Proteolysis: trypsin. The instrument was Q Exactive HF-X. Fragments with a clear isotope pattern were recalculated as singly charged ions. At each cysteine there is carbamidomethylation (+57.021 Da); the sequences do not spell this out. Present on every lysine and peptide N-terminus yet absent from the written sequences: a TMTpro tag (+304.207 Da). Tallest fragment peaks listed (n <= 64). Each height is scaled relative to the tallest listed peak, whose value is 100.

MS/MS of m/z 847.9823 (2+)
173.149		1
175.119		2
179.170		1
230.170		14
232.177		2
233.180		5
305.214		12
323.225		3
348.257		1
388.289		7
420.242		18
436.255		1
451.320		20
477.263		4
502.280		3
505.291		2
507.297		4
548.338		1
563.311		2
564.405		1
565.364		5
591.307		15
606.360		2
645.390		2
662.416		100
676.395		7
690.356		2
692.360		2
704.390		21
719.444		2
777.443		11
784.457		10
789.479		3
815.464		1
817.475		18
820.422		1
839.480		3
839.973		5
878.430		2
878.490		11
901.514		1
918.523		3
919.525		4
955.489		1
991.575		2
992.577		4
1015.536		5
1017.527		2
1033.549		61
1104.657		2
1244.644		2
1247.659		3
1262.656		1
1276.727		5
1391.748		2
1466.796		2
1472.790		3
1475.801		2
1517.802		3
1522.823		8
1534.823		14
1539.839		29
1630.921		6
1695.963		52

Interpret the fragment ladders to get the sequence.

A precursor at m/z 847.9823 with charge 2+ means a neutral mass of 1693.950 Da.

y ladder as read from the C-terminus, with water plus a proton (19.018) as the base:
y1 451.320: +432.302 = K(+304.21)
y2 565.364: +114.044 = N
y3 662.416: +97.052 = P
y4 777.443: +115.027 = D
y5 878.490: +101.047 = T
y6 991.575: +113.085 = L/I
y7 1104.657: +113.082 = L/I
Difference between MH+ and the last y ion: 590.30 = an unresolved gap

From the N-terminus, the b series, with one proton (1.007) as its origin:
b1 420.242: +419.235 = D with the terminal +304.21
b2 477.263: +57.021 = G
b3 591.307: +114.044 = N
b4 704.390: +113.083 = L/I
b5 817.475: +113.085 = L/I
b6 918.523: +101.048 = T
b7 1033.549: +115.026 = D
b9 1244.644: +211.095 = a gap that could be N + P
What remains between the final b ion and the whole peptide (MH+, less water)? 432.30 = K(+304.21)

DGNLLTDPNK, calculated mass 1693.950 Da, is the peptide that was matched. These steps cannot tell L from I.

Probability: 0.99
Ion assignments:
| m/z | ion |
|---|---|
| 305.214 | cleaved tag |
| 420.242 | b1 |
| 451.320 | y1 |
| 477.263 | b2 |
| 548.338 | y2-NH3 |
| 563.311 | a3 |
| 565.364 | y2 |
| 591.307 | b3 |
| 645.390 | y3-NH3 |
| 662.416 | y3 |
| 676.395 | a4 |
| 704.390 | b4 |
| 777.443 | y4 |
| 789.479 | a5 |
| 817.475 | b5 |
| 878.490 | y5 |
| 918.523 | b6 |
| 991.575 | y6 |
| 1015.536 | b7-H2O |
| 1033.549 | b7 |
| 1104.657 | y7 |
| 1244.644 | b9 |